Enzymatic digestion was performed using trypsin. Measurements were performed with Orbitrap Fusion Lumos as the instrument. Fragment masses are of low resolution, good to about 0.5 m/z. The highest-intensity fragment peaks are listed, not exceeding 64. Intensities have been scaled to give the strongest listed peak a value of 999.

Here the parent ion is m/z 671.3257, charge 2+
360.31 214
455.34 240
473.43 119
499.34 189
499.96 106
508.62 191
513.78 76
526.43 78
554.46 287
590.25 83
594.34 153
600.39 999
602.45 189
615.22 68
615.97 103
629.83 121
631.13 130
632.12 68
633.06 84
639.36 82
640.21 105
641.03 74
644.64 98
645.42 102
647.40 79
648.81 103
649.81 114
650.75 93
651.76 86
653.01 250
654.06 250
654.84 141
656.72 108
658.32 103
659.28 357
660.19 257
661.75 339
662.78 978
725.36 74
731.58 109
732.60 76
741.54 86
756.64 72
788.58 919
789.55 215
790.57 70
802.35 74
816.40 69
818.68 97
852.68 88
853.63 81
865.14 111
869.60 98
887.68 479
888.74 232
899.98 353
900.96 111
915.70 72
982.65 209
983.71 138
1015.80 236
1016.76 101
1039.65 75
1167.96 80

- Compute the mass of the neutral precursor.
  (m/z − 1.00728) × 2 = 1340.637 Da.

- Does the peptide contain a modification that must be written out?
  No, none to report.

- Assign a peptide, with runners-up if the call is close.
    YYQVGEEIGQR | near certain

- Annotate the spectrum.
  360.31 y3, 455.34 b3, 473.43 y4, 508.62 y9++, 526.43 a4, 554.46 b4, 594.34 b5-NH3, 602.45 y5, 662.78 p-H2O++, 731.58 y6, 788.58 y7, 789.55 y7 iso1, 869.60 b7 or y8-H2O, 887.68 y8, 888.74 y8 iso1, 982.65 b8, 983.71 b8 iso1, 1015.80 y9, 1016.76 y9 iso1, 1039.65 b9

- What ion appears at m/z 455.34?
  That's b3 at m/z 455.34, in other words the first 3 residues (YYQ), charge 1+.

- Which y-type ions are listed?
  y3, y4, y5, y6, y7, y8 and y9.